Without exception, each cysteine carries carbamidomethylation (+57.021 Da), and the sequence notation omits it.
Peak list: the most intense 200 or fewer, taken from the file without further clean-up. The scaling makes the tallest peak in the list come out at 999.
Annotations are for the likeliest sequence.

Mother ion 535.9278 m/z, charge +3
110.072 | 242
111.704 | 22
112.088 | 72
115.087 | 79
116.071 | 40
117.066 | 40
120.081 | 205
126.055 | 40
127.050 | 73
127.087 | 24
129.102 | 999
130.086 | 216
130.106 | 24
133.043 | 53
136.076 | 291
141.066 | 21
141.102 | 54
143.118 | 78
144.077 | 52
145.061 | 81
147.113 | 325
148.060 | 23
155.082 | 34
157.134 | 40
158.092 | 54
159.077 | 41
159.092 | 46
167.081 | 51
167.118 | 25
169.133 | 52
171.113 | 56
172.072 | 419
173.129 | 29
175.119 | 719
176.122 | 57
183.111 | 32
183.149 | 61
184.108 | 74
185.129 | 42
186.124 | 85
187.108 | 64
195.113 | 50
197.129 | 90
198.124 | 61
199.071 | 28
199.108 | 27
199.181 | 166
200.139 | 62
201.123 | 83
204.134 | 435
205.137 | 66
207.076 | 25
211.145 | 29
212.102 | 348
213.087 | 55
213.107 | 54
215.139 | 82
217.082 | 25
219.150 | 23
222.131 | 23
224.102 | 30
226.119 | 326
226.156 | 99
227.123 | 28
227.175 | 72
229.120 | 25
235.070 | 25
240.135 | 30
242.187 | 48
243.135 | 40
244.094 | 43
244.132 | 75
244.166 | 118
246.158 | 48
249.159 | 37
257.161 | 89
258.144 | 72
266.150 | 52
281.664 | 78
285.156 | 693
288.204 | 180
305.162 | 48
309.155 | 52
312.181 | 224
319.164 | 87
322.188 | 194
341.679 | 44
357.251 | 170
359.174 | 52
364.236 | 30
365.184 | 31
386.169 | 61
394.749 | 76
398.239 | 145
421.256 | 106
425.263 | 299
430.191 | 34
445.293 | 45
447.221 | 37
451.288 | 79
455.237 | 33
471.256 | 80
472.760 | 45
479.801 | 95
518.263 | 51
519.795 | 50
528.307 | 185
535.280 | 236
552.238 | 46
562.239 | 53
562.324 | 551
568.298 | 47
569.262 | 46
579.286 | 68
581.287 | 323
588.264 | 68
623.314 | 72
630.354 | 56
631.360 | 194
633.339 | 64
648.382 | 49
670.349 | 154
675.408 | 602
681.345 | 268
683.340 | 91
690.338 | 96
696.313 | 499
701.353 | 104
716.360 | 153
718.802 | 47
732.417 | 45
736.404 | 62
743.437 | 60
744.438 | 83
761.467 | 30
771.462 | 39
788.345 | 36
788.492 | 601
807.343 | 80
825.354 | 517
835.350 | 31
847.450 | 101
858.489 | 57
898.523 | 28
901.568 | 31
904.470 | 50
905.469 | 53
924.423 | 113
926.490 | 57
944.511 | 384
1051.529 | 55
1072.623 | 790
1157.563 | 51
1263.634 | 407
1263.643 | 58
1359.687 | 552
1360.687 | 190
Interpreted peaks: 175.119 y1 | 322.188 y2 | 421.256 y3 | 581.287 y4 | 696.313 y5 | 825.354 y6 | 924.423 y7 | 242.187 b2 | 471.256 b4 | 341.679 b6++ | 158.092 y1-NH3 | 305.162 y2-NH3 | 807.343 y6-H2O | 447.221 b8-NH3++ | 112.088 imm. R-NH3 | 120.081 imm. F | 133.043 imm. C(cam) | 176.122 y1 iso1
Proposed peptides: {"IKDNPNVEDCVFR": 0.99}
Mods: only the fixed ones
Elemental formula: C68H108N20O23S
Calculated monoisotopic mass: 1604.7617 Da
Precursor mass error: -0.1 ppm
Explained intensity: 16%
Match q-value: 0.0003
From protein: peptidylprolyl isomerase (LOC100824311, I1I6Q4)
Position in protein: 233-245
Protein's organism: Brachypodium distachyon
Neutral mass: 1604.762 Da
Order taken from the database: I1-K2, D3-N4, P5-N6

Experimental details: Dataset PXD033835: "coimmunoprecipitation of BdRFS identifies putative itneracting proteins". The sample was taken from Brachypodium distachyon. Sample conditions: material: leaf; health: healthy; extract: co-immunoprecipitation eluate, in-gel trypsin digest. Protease: trypsin. Data acquired on Q Exactive HF. The software merged each recognised isotope cluster into one peak at charge 1.